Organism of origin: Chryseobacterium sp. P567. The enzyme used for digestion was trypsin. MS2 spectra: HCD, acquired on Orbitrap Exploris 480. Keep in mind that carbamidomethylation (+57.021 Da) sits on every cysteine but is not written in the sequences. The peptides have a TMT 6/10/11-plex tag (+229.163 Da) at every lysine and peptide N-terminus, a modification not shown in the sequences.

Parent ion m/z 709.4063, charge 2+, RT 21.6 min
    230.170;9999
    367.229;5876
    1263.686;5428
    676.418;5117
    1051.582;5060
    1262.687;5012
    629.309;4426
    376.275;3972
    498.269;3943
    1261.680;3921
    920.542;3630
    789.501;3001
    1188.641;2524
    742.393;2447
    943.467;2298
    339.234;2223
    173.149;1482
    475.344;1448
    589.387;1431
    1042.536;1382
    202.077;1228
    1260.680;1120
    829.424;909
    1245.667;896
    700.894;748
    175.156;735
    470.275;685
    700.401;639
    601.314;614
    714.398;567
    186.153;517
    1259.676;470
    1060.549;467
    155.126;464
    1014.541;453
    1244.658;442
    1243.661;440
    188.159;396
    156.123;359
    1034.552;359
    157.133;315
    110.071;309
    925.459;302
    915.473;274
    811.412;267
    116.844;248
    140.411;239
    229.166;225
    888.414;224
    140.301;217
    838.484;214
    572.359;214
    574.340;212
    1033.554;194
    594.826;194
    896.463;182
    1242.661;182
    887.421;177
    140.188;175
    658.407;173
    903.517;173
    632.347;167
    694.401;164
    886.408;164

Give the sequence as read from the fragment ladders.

Precursor at m/z 709.4063 and 2+, hence neutral mass 1416.798 Da.

y ions: C-terminus first, starting mass water plus a proton (19.018):
y1 376.275: +357.257 = K(+229.16)
y2 475.344: +99.069 = V
y3 589.387: +114.043 = N
y4 676.418: +87.031 = S
y5 789.501: +113.083 = L/I
y6 920.542: +131.041 = M
y7 1051.582: +131.040 = M
End of the y ladder to MH+: 366.22 = H with the terminal +229.16

With a proton (1.007) as the starting point, the b ladder from the N-terminus reads:
b1 367.229: +366.222 = H with the terminal +229.16
b2 498.269: +131.040 = M
b3 629.309: +131.040 = M
b4 742.393: +113.084 = L/I
b5 829.424: +87.031 = S
b6 943.467: +114.043 = N
b7 1042.536: +99.069 = V
Gap between the last b ion and the whole peptide (MH+, less water): 357.26 = K(+229.16)

Peptide match HMMISNVK; calc. mass 1416.799 Da. Note that the steps do not separate L from I.

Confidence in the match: near certain
Matched peaks: 376.275 = y1; 475.344 = y2; 589.387 = y3; 676.418 = y4; 789.501 = y5; 920.542 = y6; 1051.582 = y7; 367.229 = b1; 498.269 = b2; 629.309 = b3; 742.393 = b4; 829.424 = b5; 943.467 = b6; 1042.536 = b7; 572.359 = y3-17; 658.407 = y4-18; 903.517 = y6-17; 1034.552 = y7-17; 811.412 = b5-18; 925.459 = b6-18; 339.234 = a1; 470.275 = a2; 601.314 = a3; 714.398 = a4; 915.473 = a6; 1014.541 = a7; 700.401 = parent-18(2+); 700.894 = parent-17(2+); 110.071 = imm(H); 230.170 = cleaved tag